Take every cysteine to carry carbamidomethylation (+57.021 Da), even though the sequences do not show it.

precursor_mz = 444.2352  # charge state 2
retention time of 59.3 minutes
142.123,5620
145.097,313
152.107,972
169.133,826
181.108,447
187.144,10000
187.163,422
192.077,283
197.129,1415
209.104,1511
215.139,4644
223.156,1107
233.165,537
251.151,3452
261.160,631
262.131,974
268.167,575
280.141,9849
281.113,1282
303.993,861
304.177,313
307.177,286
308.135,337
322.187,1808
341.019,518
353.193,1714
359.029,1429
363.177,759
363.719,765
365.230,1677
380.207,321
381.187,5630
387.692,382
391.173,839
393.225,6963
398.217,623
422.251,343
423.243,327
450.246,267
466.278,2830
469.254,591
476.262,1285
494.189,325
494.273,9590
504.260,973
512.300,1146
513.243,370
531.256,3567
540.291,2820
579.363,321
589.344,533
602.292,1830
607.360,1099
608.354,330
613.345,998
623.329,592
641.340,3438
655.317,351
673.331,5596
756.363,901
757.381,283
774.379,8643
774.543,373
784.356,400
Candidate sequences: {"ITAAHLFD": "99%"}
Chemical formula: C41H62N10O12 | Mass error: +1.1 ppm | Intensity explained: 74% | Cleavages seen: 6 of 7 | Source protein: Cellular retinaldehyde-binding protein b (rlbp1b, Q6P027) | Position in protein: 300-307 | Organism: Danio rerio | Residues whose order the peaks leave open: F7-D8
Ions assigned: y2 (281.113), y4 (531.256), y5 (602.292), y6 (673.331), y7 (774.379), y7^2 (387.692), b2 (215.139), b5 (494.273), b6 (607.360), y4-H2O (513.243), y6-H2O (655.317), y7-H2O (756.363), b2-H2O (197.129), b3-H2O (268.167), b5-H2O (476.262), b6-H2O (589.344), a2 (187.144), a5 (466.278), a6 (579.363), internal AH-CO (181.108), internal AH (209.104), internal HL-CO (223.156), internal LF-CO (233.165), internal HL (251.151), internal LF (261.160), internal AAH (280.141), internal AHL (322.187), internal TAAH (381.187), internal AAHL (393.225), internal HLF (398.217), internal AHLF (469.254)

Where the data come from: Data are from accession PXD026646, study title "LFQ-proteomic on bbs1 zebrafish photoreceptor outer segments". Sampled organism(s): Danio rerio. Sample conditions: material: photoreceptor outer segments (retina); genotype: bbs1 knockout; time: adult, 5 months; extract: sucrose gradient enriched outer segments. The digestion used trypsin. Acquisition details: instrument Q Exactive HF, fragmentation HCD.